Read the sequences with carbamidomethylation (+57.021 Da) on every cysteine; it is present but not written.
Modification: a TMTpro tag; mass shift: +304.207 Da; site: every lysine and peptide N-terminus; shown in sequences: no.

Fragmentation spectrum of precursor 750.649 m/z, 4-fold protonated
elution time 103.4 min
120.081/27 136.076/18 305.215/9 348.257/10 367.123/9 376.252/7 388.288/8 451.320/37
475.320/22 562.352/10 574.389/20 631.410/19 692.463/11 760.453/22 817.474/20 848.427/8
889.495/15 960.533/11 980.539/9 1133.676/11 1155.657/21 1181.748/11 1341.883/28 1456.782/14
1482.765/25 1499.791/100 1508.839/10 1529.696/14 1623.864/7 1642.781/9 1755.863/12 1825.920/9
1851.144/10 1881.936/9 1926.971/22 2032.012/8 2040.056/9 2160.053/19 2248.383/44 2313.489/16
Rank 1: AVVGEEALTSDDLLYLEFLQK, carrying a calcium ion in place of two protons (+37.947 Da) at an undetermined site (confidence 90%)
Protein match: V-type proton ATPase subunit B, brain isoform (Atp6v1b2, P62815) | Residues: 437-457 | Taxon: Rattus norvegicus
Peak assignments:
120.081/27(immonium F) 136.076/18(immonium Y) 305.215/9(tag ion) 348.257/10(a1) 367.123/9(unknown) 376.252/7(b1) 388.288/8(unknown) 451.320/37(y1)
475.320/22(b2) 562.352/10(y2-NH3) 574.389/20(b3) 631.410/19(b4) 692.463/11(y3) 760.453/22(b5) 817.474/20(unknown) 848.427/8(unknown)
889.495/15(b6) 960.533/11(b7) 980.539/9(unknown) 1133.676/11(unknown) 1155.657/21(unknown) 1181.748/11(unknown) 1341.883/28(unknown) 1456.782/14(unknown)
1482.765/25(unknown) 1499.791/100(unknown) 1508.839/10(unknown) 1529.696/14(b12) 1623.864/7(y10) 1642.781/9(b13) 1755.863/12(b14) 1825.920/9(y12)
1851.144/10(unknown) 1881.936/9(unknown) 1926.971/22(y13) 2032.012/8(b16) 2040.056/9(y14) 2160.053/19(unknown) 2248.383/44(unknown) 2313.489/16(unknown)

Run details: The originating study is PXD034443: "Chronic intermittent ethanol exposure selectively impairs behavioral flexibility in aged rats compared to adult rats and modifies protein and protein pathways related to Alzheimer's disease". The sample under study is from Rattus norvegicus. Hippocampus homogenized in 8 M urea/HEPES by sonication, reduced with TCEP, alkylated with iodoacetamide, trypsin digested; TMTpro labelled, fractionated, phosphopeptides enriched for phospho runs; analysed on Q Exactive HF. Sample details: material: hippocampus; time: aged (70 weeks old at start); tmt mix: ethanol gavage and water gavage rats; fraction: 24. enzyme=trypsin. The mass spectrometer was Q Exactive HF.